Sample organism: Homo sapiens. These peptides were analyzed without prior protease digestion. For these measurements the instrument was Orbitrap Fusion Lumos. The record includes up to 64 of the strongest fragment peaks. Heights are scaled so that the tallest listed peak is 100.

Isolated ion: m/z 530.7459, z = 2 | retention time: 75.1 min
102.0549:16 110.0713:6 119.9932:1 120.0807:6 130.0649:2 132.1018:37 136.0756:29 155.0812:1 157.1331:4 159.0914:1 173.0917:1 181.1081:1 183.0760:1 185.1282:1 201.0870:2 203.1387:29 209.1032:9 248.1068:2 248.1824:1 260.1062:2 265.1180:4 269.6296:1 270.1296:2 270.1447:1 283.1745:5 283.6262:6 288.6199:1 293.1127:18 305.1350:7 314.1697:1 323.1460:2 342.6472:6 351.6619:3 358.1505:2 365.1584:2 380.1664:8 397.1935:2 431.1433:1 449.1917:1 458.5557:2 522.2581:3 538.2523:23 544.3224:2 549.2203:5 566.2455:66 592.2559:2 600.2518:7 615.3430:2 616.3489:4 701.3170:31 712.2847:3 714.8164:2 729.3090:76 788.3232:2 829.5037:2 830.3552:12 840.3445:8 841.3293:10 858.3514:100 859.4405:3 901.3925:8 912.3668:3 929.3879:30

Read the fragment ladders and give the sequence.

Precursor (2+) at m/z 530.7459: neutral mass 1059.477 Da.

b ladder (N-terminus first), start = proton (1.007):
b2 209.1032: +208.0959 = a gap that could be A + H
b3 323.1460: +114.0428 = N
b4 380.1664: +57.0204 = G
b5 566.2455: +186.0791 = W
b6 729.3090: +163.0635 = Y
b7 858.3514: +129.0424 = E
b8 929.3879: +71.0365 = A
From the last b ion up to MH+ less water: 113.09 = L/I

Putting the steps together: <gap 208.0959>NGWYEAL. This is not a full sequence. L stands for leucine or isoleucine, which have the same mass.

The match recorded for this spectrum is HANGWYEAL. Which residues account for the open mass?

HA accounts for the 208.0959 gap (calc. 208.096).
Its calculated mass is 1059.477 Da, and the precursor gives 1059.477.

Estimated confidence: 0.99
Annotated peaks: 858.3514 -> b7 | 729.3090 -> b6 | 566.2455 -> b5 | 132.1018 -> y1 | 701.3170 -> a6 | 929.3879 -> b8 | 203.1387 -> y2 | 136.0756 -> Y immonium | 538.2523 -> a5 | 293.1127 -> internal YE | 102.0549 -> E immonium | 830.3552 -> a7 | 841.3293 -> b7-NH3 | 209.1032 -> b2 | 901.3925 -> a8 | 380.1664 -> b4 | 840.3445 -> b7-H2O | 305.1350 -> b3-H2O | 283.6262 -> b5++ | 110.0713 -> H immonium | 549.2203 -> b5-NH3 | 265.1180 -> internal YE-CO | 912.3668 -> b8-NH3 | 712.2847 -> b6-NH3 | 358.1505 -> internal NGW | 365.1584 -> b6++ | 201.0870 -> internal EA | 323.1460 -> b3 | 181.1081 -> a2 | 159.0914 -> W immonium | 314.1697 -> y3-H2O | 173.0917 -> internal EA-CO | 183.0760 -> internal EA-H2O | 185.1282 -> y2-H2O